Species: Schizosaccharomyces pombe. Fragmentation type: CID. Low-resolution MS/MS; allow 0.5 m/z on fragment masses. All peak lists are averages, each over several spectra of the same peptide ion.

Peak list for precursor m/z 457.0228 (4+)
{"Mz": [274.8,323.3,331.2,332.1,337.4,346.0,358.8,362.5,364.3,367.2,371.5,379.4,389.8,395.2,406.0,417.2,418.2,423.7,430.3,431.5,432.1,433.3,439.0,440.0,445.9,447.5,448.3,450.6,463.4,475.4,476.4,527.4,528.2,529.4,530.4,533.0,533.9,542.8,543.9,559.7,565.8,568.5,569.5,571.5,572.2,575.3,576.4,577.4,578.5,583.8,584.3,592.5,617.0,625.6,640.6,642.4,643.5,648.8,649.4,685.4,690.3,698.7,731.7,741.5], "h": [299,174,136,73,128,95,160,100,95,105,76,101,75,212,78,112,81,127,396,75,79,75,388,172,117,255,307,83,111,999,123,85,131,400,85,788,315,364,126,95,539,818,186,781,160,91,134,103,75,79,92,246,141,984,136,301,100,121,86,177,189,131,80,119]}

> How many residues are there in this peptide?
17 residues long.

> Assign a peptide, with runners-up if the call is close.
ILHVLNADAHVIVVSPK
Match probability: 99%
Competing matches: none

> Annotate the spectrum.
y9++: 475.4
y12++: 625.6
y11++: 568.5
y10++: 533.0
y16+++: 571.5
y5: 529.4
y4: 430.3
b8++: 439.0
b10++: 542.8
y6: 642.4
b11++: 592.5
b6: 690.3
y3: 331.2
b5: 576.4
b13++: 698.7
b12++: 648.8
y7: 741.5
b4: 463.4
y6 isotope: 643.5
b3: 364.3
y5 isotope: 530.4
y14++: 731.7
y7++: 371.5

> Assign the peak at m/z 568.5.
The m/z 568.5 peak is y11++, meaning the last 11 residues (ADAHVIVVSPK), charge 2+.

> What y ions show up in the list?
y3, y4, y5, y6, y7, y9, y10, y11, y12, y14 and y16.